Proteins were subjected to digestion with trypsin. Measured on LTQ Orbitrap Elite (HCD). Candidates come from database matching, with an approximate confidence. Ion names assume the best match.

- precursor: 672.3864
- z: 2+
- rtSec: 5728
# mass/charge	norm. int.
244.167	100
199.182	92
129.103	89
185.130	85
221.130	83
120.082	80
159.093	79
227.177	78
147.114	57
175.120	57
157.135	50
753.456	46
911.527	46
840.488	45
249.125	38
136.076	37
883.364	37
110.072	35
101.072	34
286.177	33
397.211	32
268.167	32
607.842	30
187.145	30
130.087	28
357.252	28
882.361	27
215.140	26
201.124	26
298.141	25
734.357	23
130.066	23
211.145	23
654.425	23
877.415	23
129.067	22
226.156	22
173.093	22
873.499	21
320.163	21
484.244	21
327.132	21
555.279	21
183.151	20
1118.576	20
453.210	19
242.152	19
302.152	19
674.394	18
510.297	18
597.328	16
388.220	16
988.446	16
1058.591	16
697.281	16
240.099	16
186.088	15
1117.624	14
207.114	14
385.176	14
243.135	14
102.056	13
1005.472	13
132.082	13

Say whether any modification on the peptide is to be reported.
None.

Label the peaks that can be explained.
147.114 is y1 +K | 244.167 is y2 +P | 357.252 is y3 +L | 753.456 is y7 | 840.488 is y8 +S | 911.527 is y9 +A | 1058.591 is y10 +F | 185.130 is b2 +LA | 286.177 is b3 +T | 129.103 is y1-H2O | 130.087 is y1-NH3 | 226.156 is y2-H2O | 268.167 is b3-H2O | 157.135 is a2 | 298.141 is internal PEA | 302.152 is internal ATF-H2O | 320.163 is internal ATF | 385.176 is internal ASPE | 397.211 is internal PEAV | 510.297 is internal PEAVL | 102.056 is imm E | 120.082 is imm F

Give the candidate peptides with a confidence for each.
LATFASPEAVLPK
Match probability: 0.99

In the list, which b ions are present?
b2 and b3.

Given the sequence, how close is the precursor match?
Compared with the calculated m/z (672.3821), the error amounts to +6.4 ppm.

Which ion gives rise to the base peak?
The annotation at m/z 244.167 is y2, which stands for the last 2 residues (PK), charge 1+.

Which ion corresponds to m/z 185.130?
It is b2 at m/z 185.130: the first 2 residues (LA), charge 1+.